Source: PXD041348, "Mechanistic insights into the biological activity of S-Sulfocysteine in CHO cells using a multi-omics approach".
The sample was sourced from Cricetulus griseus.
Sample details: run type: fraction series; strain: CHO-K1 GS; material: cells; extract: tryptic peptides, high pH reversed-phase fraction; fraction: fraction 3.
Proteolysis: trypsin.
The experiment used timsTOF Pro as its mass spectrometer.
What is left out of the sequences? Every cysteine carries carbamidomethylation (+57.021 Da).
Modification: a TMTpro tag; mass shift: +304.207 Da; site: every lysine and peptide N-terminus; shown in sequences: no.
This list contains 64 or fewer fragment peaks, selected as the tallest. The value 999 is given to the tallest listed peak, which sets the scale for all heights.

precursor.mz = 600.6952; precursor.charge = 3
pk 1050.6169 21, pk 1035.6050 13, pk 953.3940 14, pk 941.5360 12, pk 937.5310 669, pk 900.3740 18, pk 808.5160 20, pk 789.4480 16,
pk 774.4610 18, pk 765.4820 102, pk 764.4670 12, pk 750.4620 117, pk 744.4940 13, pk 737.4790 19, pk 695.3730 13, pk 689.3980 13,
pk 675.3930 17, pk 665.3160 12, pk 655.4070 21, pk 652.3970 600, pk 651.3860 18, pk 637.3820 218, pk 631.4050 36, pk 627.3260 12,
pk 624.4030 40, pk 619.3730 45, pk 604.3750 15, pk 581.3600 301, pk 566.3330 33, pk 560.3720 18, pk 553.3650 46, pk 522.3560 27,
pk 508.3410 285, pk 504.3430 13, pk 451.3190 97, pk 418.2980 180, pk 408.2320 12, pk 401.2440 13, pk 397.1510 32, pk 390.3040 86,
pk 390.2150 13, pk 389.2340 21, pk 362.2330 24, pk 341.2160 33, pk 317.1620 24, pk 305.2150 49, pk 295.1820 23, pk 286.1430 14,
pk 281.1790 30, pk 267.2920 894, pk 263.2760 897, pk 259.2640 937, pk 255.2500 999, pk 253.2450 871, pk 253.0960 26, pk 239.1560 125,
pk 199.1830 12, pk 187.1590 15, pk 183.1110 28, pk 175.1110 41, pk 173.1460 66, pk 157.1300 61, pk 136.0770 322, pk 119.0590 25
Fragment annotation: 451.3190 is y1, 508.3410 is y2, 637.3820 is y3, 750.4620 is y4, 1035.6050 is y7, 418.2980 is b1, 581.3600 is b2, 652.3970 is b3, 765.4820 is b4, 937.5310 is b6, 1050.6169 is b7, 619.3730 is y3-H2O, 566.3330 is y8-NH3++, 390.3040 is a1, 553.3650 is a2, 624.4030 is a3, 136.0770 is immonium Y, 305.2150 is tag ion
Proposed sequence: IYAIGDILEGK
Match probability: 0.99
Next best: none found
Elemental formula: C71[13C]14H140N14[15N]4O23 | Theoretical neutral mass: 1799.0690 Da | Error: -2.9 ppm | Intensity explained: 37% | Cleavages seen: 9 of 10 | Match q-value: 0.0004 | Cleavage: one end was not made by the enzyme | Order not fixed by the main ion series: G5-D6